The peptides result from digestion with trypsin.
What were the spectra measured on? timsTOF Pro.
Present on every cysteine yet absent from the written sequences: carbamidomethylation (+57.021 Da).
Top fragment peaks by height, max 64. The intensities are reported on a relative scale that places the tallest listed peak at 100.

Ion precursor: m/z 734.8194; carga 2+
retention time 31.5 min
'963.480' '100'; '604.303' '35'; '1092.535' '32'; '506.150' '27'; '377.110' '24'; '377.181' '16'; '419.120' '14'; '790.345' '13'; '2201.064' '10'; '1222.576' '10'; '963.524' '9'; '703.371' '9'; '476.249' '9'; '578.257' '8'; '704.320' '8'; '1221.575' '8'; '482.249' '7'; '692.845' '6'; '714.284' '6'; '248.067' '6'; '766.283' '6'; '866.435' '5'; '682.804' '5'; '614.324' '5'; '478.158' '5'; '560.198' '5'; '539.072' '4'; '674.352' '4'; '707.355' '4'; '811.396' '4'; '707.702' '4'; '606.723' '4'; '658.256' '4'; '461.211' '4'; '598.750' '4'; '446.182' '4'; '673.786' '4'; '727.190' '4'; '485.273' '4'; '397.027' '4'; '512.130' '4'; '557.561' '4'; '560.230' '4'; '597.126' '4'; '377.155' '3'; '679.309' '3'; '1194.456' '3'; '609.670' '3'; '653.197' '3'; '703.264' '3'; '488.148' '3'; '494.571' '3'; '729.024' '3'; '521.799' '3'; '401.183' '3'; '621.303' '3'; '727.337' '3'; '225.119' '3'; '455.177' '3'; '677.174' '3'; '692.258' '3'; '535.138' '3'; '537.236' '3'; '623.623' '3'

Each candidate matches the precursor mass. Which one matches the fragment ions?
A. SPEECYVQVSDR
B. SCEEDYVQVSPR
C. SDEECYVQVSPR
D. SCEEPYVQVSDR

(D)
Series b and y, matched ions: 7 for A, 7 for B, 0 for C and 13 for D.

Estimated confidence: high, 99%
Peak annotations:
| m/z | ion |
|---|---|
| 963.48 | y8 |
| 604.30 | y5 |
| 1092.54 | y9 |
| 506.15 | b4 |
| 377.11 | b3 |
| 377.18 | y3 |
| 419.12 | internal CEE |
| 1222.58 | y10 isotope |
| 703.37 | y6 |
| 476.25 | y4 |
| 1221.58 | y10 |
| 482.25 | y8²⁺ |
| 248.07 | b2 |
| 766.28 | b6 |
| 866.44 | y7 |
| 682.80 | y11-NH3²⁺ |
| 478.16 | a4 |
| 674.35 | internal PYVQVS |
| 488.15 | b4-H2O |